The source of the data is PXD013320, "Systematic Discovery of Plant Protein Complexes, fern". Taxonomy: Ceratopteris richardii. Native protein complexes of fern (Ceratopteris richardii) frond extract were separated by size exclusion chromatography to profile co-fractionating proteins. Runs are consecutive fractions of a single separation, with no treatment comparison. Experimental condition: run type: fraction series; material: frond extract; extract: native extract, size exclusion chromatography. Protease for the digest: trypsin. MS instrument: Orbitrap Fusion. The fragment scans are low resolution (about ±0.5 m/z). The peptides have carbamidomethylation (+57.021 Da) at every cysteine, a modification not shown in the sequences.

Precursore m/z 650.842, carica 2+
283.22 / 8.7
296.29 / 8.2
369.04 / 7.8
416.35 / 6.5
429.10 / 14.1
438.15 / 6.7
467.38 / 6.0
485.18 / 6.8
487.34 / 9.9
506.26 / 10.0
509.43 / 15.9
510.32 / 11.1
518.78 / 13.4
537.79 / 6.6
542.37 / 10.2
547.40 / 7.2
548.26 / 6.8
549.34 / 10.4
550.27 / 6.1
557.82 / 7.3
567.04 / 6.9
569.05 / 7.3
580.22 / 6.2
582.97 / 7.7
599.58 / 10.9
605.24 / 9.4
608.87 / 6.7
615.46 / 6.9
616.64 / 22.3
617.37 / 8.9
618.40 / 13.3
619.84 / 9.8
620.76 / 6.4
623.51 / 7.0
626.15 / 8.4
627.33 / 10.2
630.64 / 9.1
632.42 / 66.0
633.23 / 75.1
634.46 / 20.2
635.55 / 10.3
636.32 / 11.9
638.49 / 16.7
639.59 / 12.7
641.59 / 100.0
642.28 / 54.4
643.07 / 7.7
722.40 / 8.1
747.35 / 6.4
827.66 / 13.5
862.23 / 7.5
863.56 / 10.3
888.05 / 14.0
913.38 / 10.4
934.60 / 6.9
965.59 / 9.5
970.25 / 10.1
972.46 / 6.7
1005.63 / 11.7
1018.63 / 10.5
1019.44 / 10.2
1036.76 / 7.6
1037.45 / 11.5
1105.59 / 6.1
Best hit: GHTAAGQYVQLR
Match confidence: 90%
Other candidates: none
Mods: none
Theoretical neutral mass: 1299.6684 Da
Matched intensity: 18%
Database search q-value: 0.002
Protein: FAD-binding FR-type domain-containing protein (KP509_08G048700, A0A8T2UAA9)
Protein positions: 112-123
Protein's organism: Ceratopteris richardii
Observed mass: 1299.669 Da
Residues the ladder does not order: G1-T3, G6-V9, Q10-R12
Ions assigned:
283.22 / 8.7 = unknown
296.29 / 8.2 = b3
369.04 / 7.8 = unknown
416.35 / 6.5 = y3
429.10 / 14.1 = unknown
438.15 / 6.7 = b5
467.38 / 6.0 = unknown
485.18 / 6.8 = unknown
487.34 / 9.9 = unknown
506.26 / 10.0 = unknown
509.43 / 15.9 = unknown
510.32 / 11.1 = unknown
518.78 / 13.4 = unknown
537.79 / 6.6 = unknown
542.37 / 10.2 = unknown
547.40 / 7.2 = unknown
548.26 / 6.8 = unknown
549.34 / 10.4 = unknown
550.27 / 6.1 = unknown
557.82 / 7.3 = unknown
567.04 / 6.9 = unknown
569.05 / 7.3 = unknown
580.22 / 6.2 = unknown
582.97 / 7.7 = unknown
599.58 / 10.9 = unknown
605.24 / 9.4 = b7-H2O
608.87 / 6.7 = unknown
615.46 / 6.9 = unknown
616.64 / 22.3 = unknown
617.37 / 8.9 = unknown
618.40 / 13.3 = unknown
619.84 / 9.8 = unknown
620.76 / 6.4 = unknown
623.51 / 7.0 = unknown
626.15 / 8.4 = unknown
627.33 / 10.2 = unknown
630.64 / 9.1 = unknown
632.42 / 66.0 = unknown
633.23 / 75.1 = unknown
634.46 / 20.2 = unknown
635.55 / 10.3 = unknown
636.32 / 11.9 = unknown
638.49 / 16.7 = unknown
639.59 / 12.7 = unknown
641.59 / 100.0 = precursor-H2O++
642.28 / 54.4 = unknown
643.07 / 7.7 = unknown
722.40 / 8.1 = unknown
747.35 / 6.4 = unknown
827.66 / 13.5 = unknown
862.23 / 7.5 = unknown
863.56 / 10.3 = y7
888.05 / 14.0 = unknown
913.38 / 10.4 = unknown
934.60 / 6.9 = y8
965.59 / 9.5 = unknown
970.25 / 10.1 = unknown
972.46 / 6.7 = unknown
1005.63 / 11.7 = y9
1018.63 / 10.5 = unknown
1019.44 / 10.2 = unknown
1036.76 / 7.6 = unknown
1037.45 / 11.5 = unknown
1105.59 / 6.1 = unknown